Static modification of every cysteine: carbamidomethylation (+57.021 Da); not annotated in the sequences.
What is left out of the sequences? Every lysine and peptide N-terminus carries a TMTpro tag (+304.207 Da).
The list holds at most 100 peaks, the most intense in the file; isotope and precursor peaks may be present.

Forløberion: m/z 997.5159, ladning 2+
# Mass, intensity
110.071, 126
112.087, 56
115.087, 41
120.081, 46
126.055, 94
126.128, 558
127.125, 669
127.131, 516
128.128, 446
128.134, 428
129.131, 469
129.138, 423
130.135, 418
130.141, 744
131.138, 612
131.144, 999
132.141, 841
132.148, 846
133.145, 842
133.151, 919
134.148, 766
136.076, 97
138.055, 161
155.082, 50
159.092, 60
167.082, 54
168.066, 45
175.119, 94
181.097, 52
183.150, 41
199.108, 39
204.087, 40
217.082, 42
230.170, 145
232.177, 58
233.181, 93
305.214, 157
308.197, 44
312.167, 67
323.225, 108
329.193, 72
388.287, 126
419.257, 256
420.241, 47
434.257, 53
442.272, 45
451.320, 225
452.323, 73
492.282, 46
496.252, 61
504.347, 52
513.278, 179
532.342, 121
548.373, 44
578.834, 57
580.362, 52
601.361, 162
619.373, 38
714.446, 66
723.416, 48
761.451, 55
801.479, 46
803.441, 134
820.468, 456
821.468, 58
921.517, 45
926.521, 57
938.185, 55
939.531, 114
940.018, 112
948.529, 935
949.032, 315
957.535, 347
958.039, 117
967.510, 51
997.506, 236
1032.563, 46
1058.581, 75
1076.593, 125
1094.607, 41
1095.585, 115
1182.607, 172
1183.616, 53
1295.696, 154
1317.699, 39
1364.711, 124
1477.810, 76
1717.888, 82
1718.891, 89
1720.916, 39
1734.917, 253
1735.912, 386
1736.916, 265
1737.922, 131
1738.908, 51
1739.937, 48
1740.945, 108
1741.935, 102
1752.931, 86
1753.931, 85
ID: NLS(ph)LSSSTPPLPSPGR (very high)
Molecular formula: C77[13C]7H142N21[15N]2O30P; Calculated mass: 1993.0206 Da; Error: -1.7 ppm; Bond coverage: 11 of 15; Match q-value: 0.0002; Protein match: WAS/WASL-interacting protein family member 1 (WIPF1, O43516); Location: 338-353; Taxon: Homo sapiens; Order taken from the database: P10-L11, P12-S13, P14-G15
Annotation: immonium R-NH3 (112.087), reporter (126.128), reporter (127.125), reporter (127.131), reporter (128.128), reporter (128.134), reporter (129.131), reporter (129.138), reporter (130.135), reporter (130.141), reporter (131.138), reporter (131.144), reporter (132.141), reporter (132.148), reporter (133.145), reporter (133.151), reporter (134.148), int PG (155.082), y1 (175.119), int TP-H2O (181.097), int TP (199.108), cleaved tag (305.214), int PPL (308.197), y3-NH3 (312.167), y3 (329.193), b1 (419.257), int PPLPS (492.282), y5-NH3 (496.252), a2 (504.347), y5 (513.278), b2 (532.342), b3-H3PO4 (601.361), b4-H3PO4 (714.446), y7 (723.416), b5-H3PO4 (801.479), y8-NH3 (803.441), y8 (820.468), y8 isotope (821.468), y9 (921.517), prec-H3PO4++ (948.529), prec-H3PO4++ isotope (949.032), b8-H3PO4 (1076.593), y11 (1095.585), y12 (1182.607), y12 isotope (1183.616), y13 (1295.696), y14-H3PO4 (1364.711), y15-H3PO4 (1477.810)

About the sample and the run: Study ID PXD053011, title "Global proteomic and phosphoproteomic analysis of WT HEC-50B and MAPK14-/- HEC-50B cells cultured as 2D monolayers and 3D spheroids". Biological source: Homo sapiens. Recorded for this sample: strain: HEC-50B; material: cells; time: 12 days culture; extract: phosphopeptides (Fe-NTA enrichment); mixed conditions: wild type and MAPK14 knockout, 2D monolayer and 3D spheroid; fraction: 1. For digestion, trypsin was used. Precursors were fragmented using HCD; instrument: Orbitrap Exploris 480.